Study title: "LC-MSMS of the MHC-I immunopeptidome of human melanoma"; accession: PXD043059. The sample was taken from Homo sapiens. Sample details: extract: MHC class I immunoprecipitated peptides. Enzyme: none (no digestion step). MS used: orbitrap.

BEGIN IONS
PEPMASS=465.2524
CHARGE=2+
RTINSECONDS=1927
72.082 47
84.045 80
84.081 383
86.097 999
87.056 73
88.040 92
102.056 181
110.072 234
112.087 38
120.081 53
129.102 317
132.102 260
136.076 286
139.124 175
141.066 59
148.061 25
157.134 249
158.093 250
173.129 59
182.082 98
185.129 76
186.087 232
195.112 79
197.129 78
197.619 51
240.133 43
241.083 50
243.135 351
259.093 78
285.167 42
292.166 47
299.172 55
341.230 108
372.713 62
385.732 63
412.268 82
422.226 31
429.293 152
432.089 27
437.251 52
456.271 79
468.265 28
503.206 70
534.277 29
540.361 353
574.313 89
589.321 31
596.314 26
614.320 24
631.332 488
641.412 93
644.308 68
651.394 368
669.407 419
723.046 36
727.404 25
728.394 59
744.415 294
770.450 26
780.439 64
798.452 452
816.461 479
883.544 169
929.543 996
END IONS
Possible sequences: {"NALGHVRY": "95%"}
Calculated monoisotopic mass: 928.4879 Da | Mass error: +2.5 ppm | Explained intensity: 31% | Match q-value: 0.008 | Precursor neutral mass: 928.490 Da
Identified fragments:
182.082 y1+
437.251 y3+
574.313 y4+
631.332 y5+
744.415 y6+
372.713 y6++
186.087 b2+
299.172 b3+
87.056 a1+
158.093 a2+
72.082 immonium V
86.097 immonium L/I
110.072 immonium H
112.087 immonium R-NH3
136.076 immonium Y